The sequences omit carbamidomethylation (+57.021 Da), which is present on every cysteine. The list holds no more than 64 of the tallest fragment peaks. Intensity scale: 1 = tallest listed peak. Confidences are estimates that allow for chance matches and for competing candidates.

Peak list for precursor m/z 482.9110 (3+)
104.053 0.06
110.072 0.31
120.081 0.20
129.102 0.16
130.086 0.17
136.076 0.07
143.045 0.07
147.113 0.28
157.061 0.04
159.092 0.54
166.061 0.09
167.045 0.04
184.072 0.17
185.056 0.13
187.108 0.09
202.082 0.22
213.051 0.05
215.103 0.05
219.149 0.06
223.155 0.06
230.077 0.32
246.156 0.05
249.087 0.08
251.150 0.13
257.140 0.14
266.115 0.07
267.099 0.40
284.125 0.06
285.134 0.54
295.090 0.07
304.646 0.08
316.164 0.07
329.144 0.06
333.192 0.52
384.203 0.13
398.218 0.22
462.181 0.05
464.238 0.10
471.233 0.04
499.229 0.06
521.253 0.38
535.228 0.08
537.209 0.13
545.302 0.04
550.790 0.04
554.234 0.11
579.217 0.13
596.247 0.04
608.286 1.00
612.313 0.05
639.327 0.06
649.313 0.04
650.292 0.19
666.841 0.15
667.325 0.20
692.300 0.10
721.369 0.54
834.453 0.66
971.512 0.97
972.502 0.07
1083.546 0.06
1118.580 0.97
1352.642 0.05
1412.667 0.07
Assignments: 147.113 -> y1 +K, 333.192 -> y2 +W, 521.253 -> y4 +GM, 608.286 -> y5 +S, 304.646 -> y5^2, 721.369 -> y6 +L, 834.453 -> y7 +L, 971.512 -> y8 +H, 1118.580 -> y9 +F, 666.841 -> y11^2 +DV, 230.077 -> b2 +ND, 329.144 -> b3 +V, 129.102 -> y1-H2O, 130.086 -> y1-NH3, 316.164 -> y2-NH3, 550.790 -> y9-H2O^2, 213.051 -> b2-NH3, 596.247 -> b5-NH3, 202.082 -> a2, 187.108 -> int(DV-CO), 215.103 -> int(DV), 223.155 -> int(HL-CO), 251.150 -> int(HL), 257.140 -> int(FH-CO), 285.134 -> int(FH), 384.203 -> int(VFH), 398.218 -> int(FHL), 462.181 -> int(SGMW), 499.229 -> int(DVFH), 104.053 -> M immonium, 110.072 -> H immonium, 120.081 -> F immonium, 159.092 -> W immonium
Shortlist:
  NDVFHLLSGMWK 99%
Modifications: none | Elemental formula: C67H99N17O17S | Precursor mass error: -1.0 ppm | Backbone bonds with an ion: 10 of 11 | Residues the ladder does not order: G9-M10

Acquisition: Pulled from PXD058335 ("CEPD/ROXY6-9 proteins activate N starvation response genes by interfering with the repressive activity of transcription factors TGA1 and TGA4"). The biological source of the sample is Arabidopsis thaliana. The sample: strain: Col-0; material: root; treatment: biotin 150 µM, 1 h; extract: streptavidin pull-down of biotinylated proteins. Proteolysis: trypsin. Which instrument? Q Exactive HF. Peaks come from MaxQuant's processed lists, in which most multiply charged fragments are given as 1+.